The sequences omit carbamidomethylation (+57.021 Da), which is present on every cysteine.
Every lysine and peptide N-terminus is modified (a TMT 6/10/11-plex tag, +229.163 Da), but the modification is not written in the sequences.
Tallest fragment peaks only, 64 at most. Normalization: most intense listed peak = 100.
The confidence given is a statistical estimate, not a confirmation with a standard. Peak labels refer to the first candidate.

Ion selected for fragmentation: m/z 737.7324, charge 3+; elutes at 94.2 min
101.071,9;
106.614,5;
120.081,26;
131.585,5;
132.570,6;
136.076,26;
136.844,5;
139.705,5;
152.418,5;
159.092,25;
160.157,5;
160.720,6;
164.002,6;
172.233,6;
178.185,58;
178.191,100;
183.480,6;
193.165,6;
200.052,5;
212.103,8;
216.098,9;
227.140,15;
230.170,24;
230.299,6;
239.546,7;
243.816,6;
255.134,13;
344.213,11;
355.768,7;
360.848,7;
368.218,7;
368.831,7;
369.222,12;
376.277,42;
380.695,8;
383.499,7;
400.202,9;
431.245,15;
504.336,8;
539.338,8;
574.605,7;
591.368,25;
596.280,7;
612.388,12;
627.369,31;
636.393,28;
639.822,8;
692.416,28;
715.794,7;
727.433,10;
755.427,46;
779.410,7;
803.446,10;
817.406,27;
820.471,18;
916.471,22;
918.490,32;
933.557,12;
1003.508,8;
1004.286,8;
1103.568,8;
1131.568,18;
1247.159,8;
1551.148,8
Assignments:
| m/z | ion |
|---|---|
| 101.071 | Q immonium |
| 120.081 | F immonium |
| 159.092 | W immonium |
| 230.170 | cleaved tag |
| 344.213 | b1 |
| 376.277 | y1 |
| 504.336 | y2 |
| 591.368 | y3 |
| 692.416 | y4 |
| 803.446 | y5-NH3 |
| 817.406 | b5 |
| 820.471 | y5 |
| 916.471 | b6 |
| 933.557 | y6 |
| 1003.508 | b7 |
| 1103.568 | a8 |
| 1131.568 | b8 |
Putative peptide: NPW[Dioxidation]TGVSQFLQTSQK (confidence 85%)
Molecular formula: C93[13C]8H157N23[15N]2O30
Matched intensity: 34%
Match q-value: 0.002
Protein match: Ethanolamine-phosphate cytidylyltransferase (PCYT2, Q99447)
Residues: 185-199
Order not fixed by the main ion series: P2-G5

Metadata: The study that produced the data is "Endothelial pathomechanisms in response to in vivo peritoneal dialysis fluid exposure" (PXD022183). Sample source (organism): Homo sapiens. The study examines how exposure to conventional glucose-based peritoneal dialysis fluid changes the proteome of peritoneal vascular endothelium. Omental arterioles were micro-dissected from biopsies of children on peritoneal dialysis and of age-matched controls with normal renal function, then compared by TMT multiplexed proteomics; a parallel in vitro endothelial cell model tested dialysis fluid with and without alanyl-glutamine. The protein sample was treated with trypsin for digestion. Instrument: Q Exactive; fragmentation: HCD.